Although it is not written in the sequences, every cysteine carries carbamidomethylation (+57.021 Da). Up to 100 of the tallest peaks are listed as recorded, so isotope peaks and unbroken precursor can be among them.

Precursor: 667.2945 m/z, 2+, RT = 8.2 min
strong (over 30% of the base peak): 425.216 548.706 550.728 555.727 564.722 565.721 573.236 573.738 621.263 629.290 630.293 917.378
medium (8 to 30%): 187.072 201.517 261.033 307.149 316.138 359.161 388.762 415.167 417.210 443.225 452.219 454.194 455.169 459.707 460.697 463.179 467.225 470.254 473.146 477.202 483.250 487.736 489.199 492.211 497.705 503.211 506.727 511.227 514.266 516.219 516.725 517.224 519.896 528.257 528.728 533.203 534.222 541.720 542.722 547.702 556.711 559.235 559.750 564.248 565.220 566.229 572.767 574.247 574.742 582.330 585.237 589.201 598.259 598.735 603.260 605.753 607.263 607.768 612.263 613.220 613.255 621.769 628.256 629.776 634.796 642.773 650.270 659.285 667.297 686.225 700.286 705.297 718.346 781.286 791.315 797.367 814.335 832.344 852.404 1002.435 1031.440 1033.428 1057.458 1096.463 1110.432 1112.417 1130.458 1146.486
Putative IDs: {"DAQKADCQNNLG": 0.99}
Modified residues: only the fixed ones
Elemental formula: C51H84N18O22S
Calculated monoisotopic mass: 1332.5728 Da
Bonds covered: 8 of 11
Specificity: one end was not made by the enzyme
Peak labels:
629.290 → b6
425.216 → b4-H2O
621.263 → b11-NH3++
573.236 → b10++
564.722 → b10-NH3++
917.378 → b8
621.769 → b11-NH3++ M+1
629.776 → b11++
187.072 → b2
443.225 → b4
516.725 → b9++ M+1
667.297 → p++
514.266 → b5
516.219 → b9++
1002.435 → y9-NH3
417.210 → y4
517.224 → b9++ M+2
705.297 → y6
612.263 → b6-NH3
565.220 → b10-NH3++ M+1

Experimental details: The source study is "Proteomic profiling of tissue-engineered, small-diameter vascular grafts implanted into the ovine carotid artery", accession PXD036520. Sample species: Ovis aries. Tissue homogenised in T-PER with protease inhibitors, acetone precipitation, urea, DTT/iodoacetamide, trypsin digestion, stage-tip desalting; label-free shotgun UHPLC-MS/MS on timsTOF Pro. Proteins were proteolysed with trypsin. Note that the instrument was timsTOF Pro.